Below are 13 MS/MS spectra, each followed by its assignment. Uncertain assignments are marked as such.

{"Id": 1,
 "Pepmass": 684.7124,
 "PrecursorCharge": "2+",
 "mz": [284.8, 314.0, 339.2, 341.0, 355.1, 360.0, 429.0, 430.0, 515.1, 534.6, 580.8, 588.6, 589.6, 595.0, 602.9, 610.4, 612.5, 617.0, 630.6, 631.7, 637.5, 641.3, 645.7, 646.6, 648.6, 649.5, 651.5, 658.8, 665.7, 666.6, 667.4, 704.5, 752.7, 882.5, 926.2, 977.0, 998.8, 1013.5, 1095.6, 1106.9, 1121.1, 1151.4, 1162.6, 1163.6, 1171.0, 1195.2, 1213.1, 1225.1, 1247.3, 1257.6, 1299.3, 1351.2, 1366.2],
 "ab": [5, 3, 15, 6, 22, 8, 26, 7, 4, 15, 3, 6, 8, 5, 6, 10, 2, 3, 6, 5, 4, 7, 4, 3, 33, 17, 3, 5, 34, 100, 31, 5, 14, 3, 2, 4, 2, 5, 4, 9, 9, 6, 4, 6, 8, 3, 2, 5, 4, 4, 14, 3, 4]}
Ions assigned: nothing assigned
Putative IDs: unassigned

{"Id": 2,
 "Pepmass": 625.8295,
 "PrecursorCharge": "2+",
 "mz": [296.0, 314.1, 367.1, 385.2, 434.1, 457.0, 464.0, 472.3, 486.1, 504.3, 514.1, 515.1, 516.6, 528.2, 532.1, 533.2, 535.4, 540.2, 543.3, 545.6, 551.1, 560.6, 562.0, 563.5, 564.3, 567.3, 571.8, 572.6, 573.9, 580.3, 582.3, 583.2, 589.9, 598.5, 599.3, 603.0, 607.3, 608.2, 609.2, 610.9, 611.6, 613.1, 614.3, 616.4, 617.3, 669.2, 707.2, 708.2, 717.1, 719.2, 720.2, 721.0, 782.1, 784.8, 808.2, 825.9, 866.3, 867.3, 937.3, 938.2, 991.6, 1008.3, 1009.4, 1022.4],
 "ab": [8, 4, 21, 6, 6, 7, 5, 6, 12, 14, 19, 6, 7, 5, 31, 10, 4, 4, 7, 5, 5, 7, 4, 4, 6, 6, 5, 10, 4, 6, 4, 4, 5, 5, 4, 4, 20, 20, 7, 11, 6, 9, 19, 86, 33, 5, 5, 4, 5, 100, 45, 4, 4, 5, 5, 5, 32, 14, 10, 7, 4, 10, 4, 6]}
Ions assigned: nothing assigned
Putative IDs: unknown

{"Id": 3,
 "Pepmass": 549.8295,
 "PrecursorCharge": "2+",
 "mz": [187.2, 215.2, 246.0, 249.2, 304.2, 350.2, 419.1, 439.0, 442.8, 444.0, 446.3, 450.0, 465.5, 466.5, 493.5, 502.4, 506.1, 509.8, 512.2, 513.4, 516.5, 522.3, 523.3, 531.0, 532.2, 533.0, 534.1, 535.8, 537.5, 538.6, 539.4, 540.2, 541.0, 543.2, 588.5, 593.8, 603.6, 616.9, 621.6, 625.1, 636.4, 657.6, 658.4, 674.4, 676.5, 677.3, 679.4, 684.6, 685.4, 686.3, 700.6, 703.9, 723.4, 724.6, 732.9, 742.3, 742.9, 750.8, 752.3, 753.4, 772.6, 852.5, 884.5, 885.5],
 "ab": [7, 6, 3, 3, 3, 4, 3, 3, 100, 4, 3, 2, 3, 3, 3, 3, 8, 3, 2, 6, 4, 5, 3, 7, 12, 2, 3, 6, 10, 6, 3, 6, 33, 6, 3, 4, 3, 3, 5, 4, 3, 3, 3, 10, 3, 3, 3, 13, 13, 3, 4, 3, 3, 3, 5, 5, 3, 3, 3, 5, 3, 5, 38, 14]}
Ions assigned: nothing assigned
Putative IDs: unidentified

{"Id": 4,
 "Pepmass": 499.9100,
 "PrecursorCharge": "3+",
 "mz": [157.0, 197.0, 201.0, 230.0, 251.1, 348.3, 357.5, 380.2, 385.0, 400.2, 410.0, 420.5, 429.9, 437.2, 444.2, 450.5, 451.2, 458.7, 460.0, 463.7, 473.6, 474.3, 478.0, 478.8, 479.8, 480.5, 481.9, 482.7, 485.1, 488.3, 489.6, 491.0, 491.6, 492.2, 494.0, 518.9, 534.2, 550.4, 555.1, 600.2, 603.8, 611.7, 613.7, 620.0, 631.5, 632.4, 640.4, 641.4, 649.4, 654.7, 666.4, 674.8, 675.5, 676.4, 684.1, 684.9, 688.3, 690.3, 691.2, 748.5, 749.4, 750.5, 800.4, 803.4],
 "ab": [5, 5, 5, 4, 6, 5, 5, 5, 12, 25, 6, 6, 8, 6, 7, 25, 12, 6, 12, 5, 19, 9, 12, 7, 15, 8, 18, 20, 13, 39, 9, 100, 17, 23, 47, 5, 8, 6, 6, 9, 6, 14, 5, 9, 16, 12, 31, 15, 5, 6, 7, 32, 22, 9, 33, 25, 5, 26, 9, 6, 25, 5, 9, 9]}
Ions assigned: nothing assigned
Putative IDs: unassigned

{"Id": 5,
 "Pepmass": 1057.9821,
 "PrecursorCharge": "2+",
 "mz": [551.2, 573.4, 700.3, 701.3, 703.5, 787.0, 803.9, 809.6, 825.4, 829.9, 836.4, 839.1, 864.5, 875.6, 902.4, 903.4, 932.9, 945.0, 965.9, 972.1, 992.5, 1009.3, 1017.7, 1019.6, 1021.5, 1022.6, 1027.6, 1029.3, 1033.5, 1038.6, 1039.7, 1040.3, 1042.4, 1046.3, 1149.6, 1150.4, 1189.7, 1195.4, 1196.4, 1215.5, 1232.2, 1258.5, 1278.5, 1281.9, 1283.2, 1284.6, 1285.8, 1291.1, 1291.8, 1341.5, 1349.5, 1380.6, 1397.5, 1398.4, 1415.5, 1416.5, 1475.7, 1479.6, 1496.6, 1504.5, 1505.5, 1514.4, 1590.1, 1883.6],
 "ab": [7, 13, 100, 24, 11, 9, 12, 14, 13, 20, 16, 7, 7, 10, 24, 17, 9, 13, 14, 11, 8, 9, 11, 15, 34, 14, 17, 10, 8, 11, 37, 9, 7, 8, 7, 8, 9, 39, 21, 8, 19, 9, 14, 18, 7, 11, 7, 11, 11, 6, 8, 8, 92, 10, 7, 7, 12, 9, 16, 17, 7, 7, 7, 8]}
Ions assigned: {"700.3": "y6", "701.3": "y6 M+1", "839.1": "b8", "902.4": "y8", "903.4": "y8 M+1", "1009.3": "b10-H2O", "1195.4": "b12-H2O", "1196.4": "b12-H2O M+1", "1258.5": "y12-H2O", "1397.5": "b14-H2O", "1398.4": "b14-H2O M+1", "1415.5": "b14", "1416.5": "b14 M+1"}
Putative IDs: {"(ac)-VDSSSSM(ox)STSSVTTPPSPFR": "about even, 60%"}

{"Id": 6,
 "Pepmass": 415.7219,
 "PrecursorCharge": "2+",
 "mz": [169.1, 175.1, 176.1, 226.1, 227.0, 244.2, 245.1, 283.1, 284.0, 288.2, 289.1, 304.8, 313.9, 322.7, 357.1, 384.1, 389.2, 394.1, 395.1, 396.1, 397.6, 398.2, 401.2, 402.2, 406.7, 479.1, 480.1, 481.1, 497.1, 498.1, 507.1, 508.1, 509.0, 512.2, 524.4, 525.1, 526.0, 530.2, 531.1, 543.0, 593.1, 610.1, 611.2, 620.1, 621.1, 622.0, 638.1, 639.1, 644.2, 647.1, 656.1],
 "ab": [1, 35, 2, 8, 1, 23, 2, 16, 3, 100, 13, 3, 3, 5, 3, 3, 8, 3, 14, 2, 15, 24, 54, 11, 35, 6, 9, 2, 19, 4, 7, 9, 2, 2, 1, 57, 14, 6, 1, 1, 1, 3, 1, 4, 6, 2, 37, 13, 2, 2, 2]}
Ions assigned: {"175.1": "y1", "283.1": "b3-H2O", "288.2": "y2", "322.7": "y5++", "401.2": "y3", "402.2": "y3 M+1", "406.7": "precursor-H2O++", "512.2": "y4-H2O", "530.2": "y4", "531.1": "y4 M+1", "644.2": "y5"}
Putative IDs: {"EGNEIIR": "highly likely, 85%"}
Matched intensity: 44%

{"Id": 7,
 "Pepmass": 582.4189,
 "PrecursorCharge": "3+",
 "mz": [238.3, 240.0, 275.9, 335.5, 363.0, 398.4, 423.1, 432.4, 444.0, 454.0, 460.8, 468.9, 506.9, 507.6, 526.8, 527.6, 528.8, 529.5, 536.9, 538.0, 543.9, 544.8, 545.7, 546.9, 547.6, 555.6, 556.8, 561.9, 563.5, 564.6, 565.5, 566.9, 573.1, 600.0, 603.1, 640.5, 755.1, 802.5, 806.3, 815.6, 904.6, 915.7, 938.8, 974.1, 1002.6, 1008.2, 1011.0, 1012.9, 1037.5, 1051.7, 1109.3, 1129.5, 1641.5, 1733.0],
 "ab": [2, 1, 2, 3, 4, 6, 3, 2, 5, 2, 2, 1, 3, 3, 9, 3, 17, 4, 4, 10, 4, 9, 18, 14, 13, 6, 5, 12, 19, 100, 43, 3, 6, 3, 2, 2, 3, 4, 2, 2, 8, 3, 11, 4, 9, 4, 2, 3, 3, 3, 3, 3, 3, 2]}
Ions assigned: nothing assigned
Putative IDs: no confident match

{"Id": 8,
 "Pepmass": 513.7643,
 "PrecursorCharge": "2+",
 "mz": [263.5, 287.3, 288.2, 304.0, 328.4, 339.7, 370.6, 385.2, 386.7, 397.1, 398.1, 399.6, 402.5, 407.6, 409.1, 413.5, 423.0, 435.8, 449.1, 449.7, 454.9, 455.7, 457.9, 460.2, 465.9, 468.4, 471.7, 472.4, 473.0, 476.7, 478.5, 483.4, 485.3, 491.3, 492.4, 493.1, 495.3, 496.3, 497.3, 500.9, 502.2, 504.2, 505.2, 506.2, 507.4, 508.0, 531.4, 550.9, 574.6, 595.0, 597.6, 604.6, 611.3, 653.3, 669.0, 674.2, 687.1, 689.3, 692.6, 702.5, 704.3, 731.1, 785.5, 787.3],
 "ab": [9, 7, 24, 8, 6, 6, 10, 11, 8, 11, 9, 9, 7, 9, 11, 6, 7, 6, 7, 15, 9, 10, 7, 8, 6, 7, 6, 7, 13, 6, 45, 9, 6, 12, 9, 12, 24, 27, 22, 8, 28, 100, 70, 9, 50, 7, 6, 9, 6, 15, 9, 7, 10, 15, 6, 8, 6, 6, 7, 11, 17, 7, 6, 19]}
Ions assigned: nothing assigned
Putative IDs: not identified

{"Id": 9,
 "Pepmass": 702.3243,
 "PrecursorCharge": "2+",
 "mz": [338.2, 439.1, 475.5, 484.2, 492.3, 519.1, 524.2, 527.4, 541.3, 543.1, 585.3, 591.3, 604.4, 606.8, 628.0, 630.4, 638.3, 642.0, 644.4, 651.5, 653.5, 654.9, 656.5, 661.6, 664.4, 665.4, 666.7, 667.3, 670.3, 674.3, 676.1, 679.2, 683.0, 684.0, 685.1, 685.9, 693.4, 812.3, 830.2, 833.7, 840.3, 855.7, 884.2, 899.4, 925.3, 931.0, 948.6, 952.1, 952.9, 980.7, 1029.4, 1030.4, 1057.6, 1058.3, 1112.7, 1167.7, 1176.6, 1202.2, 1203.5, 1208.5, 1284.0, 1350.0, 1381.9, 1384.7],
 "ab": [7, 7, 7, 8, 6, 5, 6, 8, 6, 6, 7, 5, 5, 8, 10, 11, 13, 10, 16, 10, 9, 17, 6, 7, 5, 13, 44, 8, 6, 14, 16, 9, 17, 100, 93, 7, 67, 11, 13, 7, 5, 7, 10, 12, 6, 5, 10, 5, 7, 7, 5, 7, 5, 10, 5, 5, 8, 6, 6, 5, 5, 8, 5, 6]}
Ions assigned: {"439.1": "b4-NH3", "524.2": "y10++", "585.3": "b5-H2O", "638.3": "y12++", "693.4": "precursor-H2O++", "948.6": "y9", "1029.4": "y10-H2O", "1030.4": "y10-NH3", "1057.6": "b10-H2O", "1058.3": "b10-NH3", "1176.6": "y11"}
Putative IDs: {"QVEVM(ox)M(ox)NGPGPGR": "more likely than not, 70%", "QVEVM(ox)MNGP(ox)GPGR": "less likely, 15%"}
The site of the modification is ambiguous.

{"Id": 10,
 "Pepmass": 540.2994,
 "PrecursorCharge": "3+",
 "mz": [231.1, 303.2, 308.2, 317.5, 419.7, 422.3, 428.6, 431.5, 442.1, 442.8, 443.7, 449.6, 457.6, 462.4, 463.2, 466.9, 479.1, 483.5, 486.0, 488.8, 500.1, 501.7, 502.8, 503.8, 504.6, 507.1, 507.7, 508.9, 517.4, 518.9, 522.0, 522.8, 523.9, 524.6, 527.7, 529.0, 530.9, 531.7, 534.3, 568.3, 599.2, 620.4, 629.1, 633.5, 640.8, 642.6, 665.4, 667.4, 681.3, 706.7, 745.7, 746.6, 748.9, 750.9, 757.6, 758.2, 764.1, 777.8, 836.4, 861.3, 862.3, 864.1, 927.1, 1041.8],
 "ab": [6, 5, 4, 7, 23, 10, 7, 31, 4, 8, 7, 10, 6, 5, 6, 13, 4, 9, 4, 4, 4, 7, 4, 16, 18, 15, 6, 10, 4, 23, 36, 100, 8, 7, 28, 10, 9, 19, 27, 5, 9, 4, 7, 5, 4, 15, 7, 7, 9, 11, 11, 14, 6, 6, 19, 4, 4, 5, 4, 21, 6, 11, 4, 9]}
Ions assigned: nothing assigned
Putative IDs: no confident match

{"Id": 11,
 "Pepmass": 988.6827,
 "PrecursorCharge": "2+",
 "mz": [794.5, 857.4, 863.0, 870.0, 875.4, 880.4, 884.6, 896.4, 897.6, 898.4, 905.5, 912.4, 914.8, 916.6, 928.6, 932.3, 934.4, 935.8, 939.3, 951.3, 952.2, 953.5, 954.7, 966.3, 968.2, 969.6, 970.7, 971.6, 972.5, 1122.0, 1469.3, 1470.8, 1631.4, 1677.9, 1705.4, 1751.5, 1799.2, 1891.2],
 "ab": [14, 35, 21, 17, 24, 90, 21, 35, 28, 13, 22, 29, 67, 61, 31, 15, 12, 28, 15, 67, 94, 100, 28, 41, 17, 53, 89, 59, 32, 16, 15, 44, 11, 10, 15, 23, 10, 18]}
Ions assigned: nothing assigned
Putative IDs: unassigned

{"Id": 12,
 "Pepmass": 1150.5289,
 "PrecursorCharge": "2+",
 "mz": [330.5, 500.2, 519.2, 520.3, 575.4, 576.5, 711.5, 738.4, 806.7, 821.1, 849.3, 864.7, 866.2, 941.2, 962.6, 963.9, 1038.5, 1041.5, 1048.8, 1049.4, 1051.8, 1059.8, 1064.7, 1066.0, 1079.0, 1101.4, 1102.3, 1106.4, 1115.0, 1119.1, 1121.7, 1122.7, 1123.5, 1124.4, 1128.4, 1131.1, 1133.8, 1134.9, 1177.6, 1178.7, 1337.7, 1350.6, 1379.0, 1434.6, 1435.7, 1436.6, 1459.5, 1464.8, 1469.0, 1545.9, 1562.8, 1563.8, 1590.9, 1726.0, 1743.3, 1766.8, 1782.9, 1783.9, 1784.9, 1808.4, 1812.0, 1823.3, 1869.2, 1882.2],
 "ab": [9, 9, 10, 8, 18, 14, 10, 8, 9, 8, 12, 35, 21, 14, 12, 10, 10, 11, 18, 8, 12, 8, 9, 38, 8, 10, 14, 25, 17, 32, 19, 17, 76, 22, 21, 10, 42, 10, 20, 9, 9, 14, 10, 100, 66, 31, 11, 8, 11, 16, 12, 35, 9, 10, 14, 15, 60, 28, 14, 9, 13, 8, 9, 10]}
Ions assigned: nothing assigned
Putative IDs: not identified

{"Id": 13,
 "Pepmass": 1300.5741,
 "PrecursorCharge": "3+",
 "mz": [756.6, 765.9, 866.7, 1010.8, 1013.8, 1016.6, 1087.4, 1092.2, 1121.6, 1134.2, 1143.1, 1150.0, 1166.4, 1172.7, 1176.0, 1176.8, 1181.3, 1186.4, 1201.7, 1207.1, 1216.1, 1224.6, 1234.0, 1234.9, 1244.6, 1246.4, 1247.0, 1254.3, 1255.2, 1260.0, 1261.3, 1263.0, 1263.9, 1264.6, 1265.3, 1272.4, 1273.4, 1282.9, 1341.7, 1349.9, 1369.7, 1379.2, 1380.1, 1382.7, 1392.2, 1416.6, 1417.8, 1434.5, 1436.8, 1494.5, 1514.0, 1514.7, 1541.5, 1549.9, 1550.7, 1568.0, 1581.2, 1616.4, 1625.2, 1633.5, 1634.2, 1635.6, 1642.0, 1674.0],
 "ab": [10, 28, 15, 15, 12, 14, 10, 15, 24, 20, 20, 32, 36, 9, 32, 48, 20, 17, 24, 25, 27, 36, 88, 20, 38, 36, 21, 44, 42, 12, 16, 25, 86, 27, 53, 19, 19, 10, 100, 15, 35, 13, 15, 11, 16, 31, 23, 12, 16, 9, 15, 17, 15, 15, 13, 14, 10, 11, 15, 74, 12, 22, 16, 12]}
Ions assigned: {"1010.8": "b20++", "1166.4": "y11", "1176.0": "y23++", "1201.7": "b24-H2O++ or b12-NH3", "1234.0": "y24++", "1260.0": "b25++", "1341.7": "y26++", "1416.6": "b14-H2O", "1434.5": "b14", "1541.5": "y30++", "1549.9": "b15", "1633.5": "y32++"}
Putative IDs: {"AM(ox)ETSVPSSNVVSEDPSSAQGVEDVSQEGNTAETTESK": "about even, 60%"}

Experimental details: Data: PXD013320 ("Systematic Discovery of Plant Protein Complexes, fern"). Material from Ceratopteris richardii was analysed. Proteins were subjected to digestion with trypsin. Acquisition instrument: Orbitrap Fusion. Fragments were measured at unit resolution, so match them within 0.5 m/z.